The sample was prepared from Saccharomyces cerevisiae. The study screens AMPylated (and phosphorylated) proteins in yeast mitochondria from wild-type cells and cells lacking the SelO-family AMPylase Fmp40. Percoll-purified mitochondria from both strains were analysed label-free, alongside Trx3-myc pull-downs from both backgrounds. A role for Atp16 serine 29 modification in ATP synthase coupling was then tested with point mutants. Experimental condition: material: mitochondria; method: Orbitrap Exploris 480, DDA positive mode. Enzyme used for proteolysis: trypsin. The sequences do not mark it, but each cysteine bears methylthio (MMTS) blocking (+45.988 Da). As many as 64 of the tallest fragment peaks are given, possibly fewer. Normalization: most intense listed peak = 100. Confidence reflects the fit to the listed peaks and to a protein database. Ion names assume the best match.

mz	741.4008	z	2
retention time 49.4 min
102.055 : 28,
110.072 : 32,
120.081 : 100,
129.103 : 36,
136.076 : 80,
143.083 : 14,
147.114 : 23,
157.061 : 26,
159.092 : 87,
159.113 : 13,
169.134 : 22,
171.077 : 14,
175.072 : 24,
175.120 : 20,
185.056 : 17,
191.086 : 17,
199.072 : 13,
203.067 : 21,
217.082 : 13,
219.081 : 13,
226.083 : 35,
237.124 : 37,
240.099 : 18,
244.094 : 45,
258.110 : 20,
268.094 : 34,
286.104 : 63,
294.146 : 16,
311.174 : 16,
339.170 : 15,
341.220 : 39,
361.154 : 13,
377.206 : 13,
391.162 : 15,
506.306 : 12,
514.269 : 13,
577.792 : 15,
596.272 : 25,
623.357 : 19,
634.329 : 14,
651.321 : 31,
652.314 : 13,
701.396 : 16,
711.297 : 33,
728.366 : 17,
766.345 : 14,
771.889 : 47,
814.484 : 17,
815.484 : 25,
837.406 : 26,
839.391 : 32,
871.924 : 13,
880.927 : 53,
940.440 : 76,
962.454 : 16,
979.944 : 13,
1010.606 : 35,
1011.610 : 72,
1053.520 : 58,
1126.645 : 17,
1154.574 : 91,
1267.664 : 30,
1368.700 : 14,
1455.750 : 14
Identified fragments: 147.114: y1 +K | 701.396: y6 | 814.484: y7 +L | 1010.606: y9 +PV | 244.094: b2 +EN | 129.103: y1-H2O | 226.083: b2-H2O | 339.170: b3-H2O | 102.055: a1
Best match: ENLDPVLNNINVK [0.90]
Modifications: none
Monoisotopic mass: 1480.7886 Da
Mass error: -1.0 ppm
From protein: Bile pigment transporter 1 (BPT1, P14772)
Position in protein: 1313-1325
Protein's organism: Saccharomyces cerevisiae
Measured neutral mass: 1480.787 Da
Residues whose order the peaks leave open: E1-N2, L3-D4, P5-V6, N8-V12